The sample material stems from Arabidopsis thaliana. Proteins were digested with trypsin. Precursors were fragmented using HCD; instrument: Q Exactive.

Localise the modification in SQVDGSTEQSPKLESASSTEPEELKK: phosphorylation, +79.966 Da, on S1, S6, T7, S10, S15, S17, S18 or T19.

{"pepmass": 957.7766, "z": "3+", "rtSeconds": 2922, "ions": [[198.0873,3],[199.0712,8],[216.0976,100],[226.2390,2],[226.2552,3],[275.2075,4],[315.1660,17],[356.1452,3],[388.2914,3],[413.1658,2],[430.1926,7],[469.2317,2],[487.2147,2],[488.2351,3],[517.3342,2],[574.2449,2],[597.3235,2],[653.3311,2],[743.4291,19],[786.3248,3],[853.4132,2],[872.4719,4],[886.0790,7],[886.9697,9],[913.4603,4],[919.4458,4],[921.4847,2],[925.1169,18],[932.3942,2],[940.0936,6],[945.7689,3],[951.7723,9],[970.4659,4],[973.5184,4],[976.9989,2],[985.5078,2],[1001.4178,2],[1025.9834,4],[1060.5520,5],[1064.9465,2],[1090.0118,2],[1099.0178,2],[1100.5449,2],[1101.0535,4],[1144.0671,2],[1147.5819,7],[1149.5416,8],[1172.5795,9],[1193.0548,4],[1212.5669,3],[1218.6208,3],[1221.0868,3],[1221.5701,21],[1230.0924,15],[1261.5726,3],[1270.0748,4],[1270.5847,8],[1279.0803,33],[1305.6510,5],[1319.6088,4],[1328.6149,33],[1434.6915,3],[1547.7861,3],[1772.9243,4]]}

SQVDGSTEQS[+79.9663]PKLESASSTEPEELKK, modified at S10. Compatible with b9 at 932.3942, y17++ at 970.4659 and y19++ at 1099.0178: S10. Not compatible: T7. y17++ at 970.4659, y19++ at 1099.0178 and y20++ at 1149.5416: consistent with S10, not with S6. Placement on S10 fits y16++ at 886.9697, y12 at 1305.6510 and y16 at 1772.9243; placement on S15 does not.

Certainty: 99%
Peak assignments: 216.0976 b2 | 1279.0803 y23++ | 1328.6149 y24++ | 1221.5701 y22++ | 743.4291 y6 | 925.1169 precursor-H3PO4+++ | 315.1660 b3 | 1230.0924 y23-H3PO4++ | 951.7723 precursor-H2O+++ | 886.9697 y16++ | 1172.5795 y22-H3PO4++ | 199.0712 b2-NH3 | 1270.5847 y23-H2O++ isotope | 1149.5416 y20++ | 1147.5819 y10 | 430.1926 b4 | 886.0790 y24+++ | 1305.6510 y12 | 1060.5520 y9 | 1772.9243 y16 | 1270.0748 y23-H2O++ | 973.5184 y8 | 1193.0548 y21++ | 1319.6088 y24-H2O++ | 970.4659 y17++ | 275.2075 y2 | 1025.9834 y18-NH3++ | 872.4719 y7 | 1101.0535 y20-H3PO4++ isotope | 1547.7861 y14 | 1212.5669 y22-H2O++ | 1434.6915 y13 | 786.3248 b8-H2O | 198.0873 b2-H2O | 388.2914 y3 | 1218.6208 y11 | 356.1452 internal EPE | 1001.4178 b10-H3PO4 | 597.3235 internal PEELK | 1100.5449 y20-H3PO4++ | 517.3342 y4 | 1144.0671 y21-H3PO4++ | 469.2317 internal PEEL | 1099.0178 y19++ | 921.4847 y17-H3PO4++ | 1090.0118 y19-H2O++ | 413.1658 b4-NH3 | 574.2449 b6 | 653.3311 y12++ | 487.2147 b5 | 985.5078 y18-H3PO4++ | 932.3942 b9 | 1064.9465 b20++